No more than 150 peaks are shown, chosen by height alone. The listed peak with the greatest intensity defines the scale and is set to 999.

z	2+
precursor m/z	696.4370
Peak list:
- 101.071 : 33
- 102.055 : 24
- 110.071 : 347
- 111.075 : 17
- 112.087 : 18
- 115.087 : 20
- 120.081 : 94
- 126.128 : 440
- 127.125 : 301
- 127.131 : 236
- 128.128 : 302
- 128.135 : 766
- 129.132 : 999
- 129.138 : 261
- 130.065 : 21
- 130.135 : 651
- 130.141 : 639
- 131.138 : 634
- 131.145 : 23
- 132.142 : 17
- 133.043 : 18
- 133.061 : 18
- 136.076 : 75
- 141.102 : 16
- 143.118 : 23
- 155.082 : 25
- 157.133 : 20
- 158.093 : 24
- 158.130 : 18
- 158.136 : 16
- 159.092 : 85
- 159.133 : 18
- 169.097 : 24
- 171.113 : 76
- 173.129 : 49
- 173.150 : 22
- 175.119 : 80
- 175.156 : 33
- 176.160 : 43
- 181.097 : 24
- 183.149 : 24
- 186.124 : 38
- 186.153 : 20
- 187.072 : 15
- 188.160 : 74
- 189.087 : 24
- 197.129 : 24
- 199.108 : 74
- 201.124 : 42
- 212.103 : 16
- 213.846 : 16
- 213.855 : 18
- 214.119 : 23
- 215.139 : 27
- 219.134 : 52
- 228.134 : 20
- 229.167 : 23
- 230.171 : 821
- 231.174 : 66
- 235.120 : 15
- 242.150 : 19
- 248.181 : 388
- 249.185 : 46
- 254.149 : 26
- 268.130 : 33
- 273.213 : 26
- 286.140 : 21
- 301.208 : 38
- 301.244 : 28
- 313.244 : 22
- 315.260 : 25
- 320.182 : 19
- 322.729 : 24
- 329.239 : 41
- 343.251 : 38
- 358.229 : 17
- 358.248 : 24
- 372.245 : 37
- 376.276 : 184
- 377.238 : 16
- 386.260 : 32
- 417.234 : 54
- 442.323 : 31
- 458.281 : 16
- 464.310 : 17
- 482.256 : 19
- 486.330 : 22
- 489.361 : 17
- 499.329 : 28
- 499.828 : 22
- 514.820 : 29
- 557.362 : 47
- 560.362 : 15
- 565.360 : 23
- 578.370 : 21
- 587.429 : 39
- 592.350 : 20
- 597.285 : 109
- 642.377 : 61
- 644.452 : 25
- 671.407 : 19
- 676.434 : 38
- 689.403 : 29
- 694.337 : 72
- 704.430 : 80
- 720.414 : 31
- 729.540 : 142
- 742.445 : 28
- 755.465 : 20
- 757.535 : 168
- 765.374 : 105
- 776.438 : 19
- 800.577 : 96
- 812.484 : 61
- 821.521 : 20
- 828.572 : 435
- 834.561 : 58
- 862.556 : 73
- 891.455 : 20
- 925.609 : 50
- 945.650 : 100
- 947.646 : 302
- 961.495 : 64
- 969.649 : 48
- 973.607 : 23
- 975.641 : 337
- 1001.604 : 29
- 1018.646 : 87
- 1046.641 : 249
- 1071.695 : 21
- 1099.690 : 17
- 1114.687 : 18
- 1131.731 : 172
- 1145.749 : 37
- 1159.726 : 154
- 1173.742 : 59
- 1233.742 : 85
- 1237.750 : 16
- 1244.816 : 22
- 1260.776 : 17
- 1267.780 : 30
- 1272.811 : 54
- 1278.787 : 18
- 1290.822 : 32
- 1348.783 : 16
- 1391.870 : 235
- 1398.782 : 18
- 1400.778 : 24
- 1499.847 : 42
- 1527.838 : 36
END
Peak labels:
219.13 y2
320.18 y3
417.23 y4
587.43 b1
644.45 b2
757.54 b3
828.57 b4
975.64 b5
1173.74 b7
1260.78 b8
201.12 y2-H2O
578.37 b7-H2O^2
729.54 a3
800.58 a4
947.65 a5
1145.75 a7
1391.87 parent
120.08 imm F
230.17 intact tag
126.13 tag reporter
127.13 tag reporter
127.13 tag reporter
128.13 tag reporter
128.14 tag reporter
129.13 tag reporter
129.14 tag reporter
130.14 tag reporter
130.14 tag reporter
131.14 tag reporter
131.15 tag reporter
132.14 tag reporter 13C
231.17 intact tag 13C
Peptide candidates: {"[TMT6plex]-K[TMT6plex]GIAFPTSI": 0.98}
Modified residues: a TMT 6/10/11-plex tag on the N-terminus and a TMT 6/10/11-plex tag on K1; Elemental formula: C60[13C]8H112N12[15N]2O16; Theoretical neutral mass: 1390.8590 Da; Matched intensity: 61%; Bonds covered: 8 of 8; Protein: Proliferation-associated protein 2G4 (PA2G4, Q9UQ80); Location: 72-80; Organism: Homo sapiens

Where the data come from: The material is from Homo sapiens. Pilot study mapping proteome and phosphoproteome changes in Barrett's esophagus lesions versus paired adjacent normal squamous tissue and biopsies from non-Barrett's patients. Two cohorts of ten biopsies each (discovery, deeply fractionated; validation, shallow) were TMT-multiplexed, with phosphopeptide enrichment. Conditions of this sample: material: esophageal biopsy; multiplexed: Barrett's esophagus, paired adjacent normal and non-Barrett's control biopsies. Enzyme: trypsin. Measured on Q Exactive HF-X. Fragments with a clear isotope pattern were recalculated as singly charged ions.